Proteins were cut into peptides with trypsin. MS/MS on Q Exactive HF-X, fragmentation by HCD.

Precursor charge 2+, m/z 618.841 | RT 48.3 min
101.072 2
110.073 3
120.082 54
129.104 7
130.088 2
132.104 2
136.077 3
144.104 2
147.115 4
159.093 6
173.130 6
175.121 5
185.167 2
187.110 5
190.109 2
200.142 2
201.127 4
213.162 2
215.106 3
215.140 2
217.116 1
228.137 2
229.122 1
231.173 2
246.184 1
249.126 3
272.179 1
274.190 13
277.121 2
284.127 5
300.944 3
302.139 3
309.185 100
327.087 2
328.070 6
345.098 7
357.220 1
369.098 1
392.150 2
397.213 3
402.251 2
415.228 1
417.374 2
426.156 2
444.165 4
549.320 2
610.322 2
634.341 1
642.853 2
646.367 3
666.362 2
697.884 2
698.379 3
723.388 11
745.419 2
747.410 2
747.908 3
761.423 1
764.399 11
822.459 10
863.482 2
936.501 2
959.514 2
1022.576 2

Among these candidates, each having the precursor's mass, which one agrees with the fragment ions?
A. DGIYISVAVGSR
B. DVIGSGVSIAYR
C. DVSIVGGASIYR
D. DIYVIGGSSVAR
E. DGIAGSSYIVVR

C, DVSIVGGASIYR. The counts of b and y ions that match are 1 for A, 3 for B, 7 for C, 2 for D and 2 for E.

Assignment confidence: 0.99
Assignments: y7 = 723.388 | y8 = 822.459 | a2 = 187.110 | b3-H2O = 284.127 | y1 = 175.121 | b3 = 302.139 | b2 = 215.106 | b4-H2O = 397.213 | immonium Y = 136.077 | y6 = 666.362 | y10 = 1022.576 | p-NH3++ = 610.322 | b4 = 415.228